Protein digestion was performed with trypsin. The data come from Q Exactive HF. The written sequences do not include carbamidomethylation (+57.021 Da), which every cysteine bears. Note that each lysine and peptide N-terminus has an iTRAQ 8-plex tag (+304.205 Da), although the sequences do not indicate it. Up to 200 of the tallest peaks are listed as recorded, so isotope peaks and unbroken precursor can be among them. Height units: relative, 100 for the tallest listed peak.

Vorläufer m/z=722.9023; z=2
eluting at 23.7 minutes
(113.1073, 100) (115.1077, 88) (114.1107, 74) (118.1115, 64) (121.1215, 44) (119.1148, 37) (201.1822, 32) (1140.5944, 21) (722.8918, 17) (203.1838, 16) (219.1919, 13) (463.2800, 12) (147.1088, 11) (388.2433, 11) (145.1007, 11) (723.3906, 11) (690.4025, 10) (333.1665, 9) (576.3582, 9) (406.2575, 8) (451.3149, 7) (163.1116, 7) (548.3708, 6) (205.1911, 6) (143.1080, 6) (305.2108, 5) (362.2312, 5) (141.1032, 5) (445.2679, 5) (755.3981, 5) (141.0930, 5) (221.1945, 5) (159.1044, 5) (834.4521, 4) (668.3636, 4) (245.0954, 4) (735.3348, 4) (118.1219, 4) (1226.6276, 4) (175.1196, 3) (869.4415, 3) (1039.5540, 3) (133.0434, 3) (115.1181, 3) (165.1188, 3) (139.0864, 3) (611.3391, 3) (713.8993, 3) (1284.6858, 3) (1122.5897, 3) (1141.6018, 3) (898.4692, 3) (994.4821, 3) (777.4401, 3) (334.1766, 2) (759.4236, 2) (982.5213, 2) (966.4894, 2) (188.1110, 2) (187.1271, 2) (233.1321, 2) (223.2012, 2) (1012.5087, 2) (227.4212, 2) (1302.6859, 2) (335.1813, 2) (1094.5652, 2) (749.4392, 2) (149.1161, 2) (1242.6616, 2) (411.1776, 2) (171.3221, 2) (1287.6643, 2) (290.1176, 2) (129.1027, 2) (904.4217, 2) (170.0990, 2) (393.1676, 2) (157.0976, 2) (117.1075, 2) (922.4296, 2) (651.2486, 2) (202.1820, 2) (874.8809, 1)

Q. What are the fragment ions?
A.
ion	m/z
y1	451.3149
y2	611.3391
y3	668.3636
y4	755.3981
y5	869.4415
y6	982.5213
y7	1039.5540
b1	406.2575
b2	463.2800
b3	576.3582
b4	690.4025
b5	777.4401
b6	834.4521
b7	994.4821
b2-H2O	445.2679
b5-H2O	759.4236
a3	548.3708
a5	749.4392
a7	966.4894
parent-H2O^2+	713.8993
Imm-C(cam)	133.0434
cleaved tag	305.2108
reporter	113.1073
reporter	114.1107
reporter	115.1077
reporter	115.1181
reporter	117.1075
reporter	118.1115
reporter	118.1219
reporter	119.1148
reporter	121.1215

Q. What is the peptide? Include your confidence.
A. TGLNSGCK, 99%

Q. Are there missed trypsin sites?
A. The peptide contains none.

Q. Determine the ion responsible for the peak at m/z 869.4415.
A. Identity of m/z 869.4415: y5 - the last 5 residues (NSGCK), charge 1+.

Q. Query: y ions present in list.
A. y1, y2, y3, y4, y5, y6 and y7.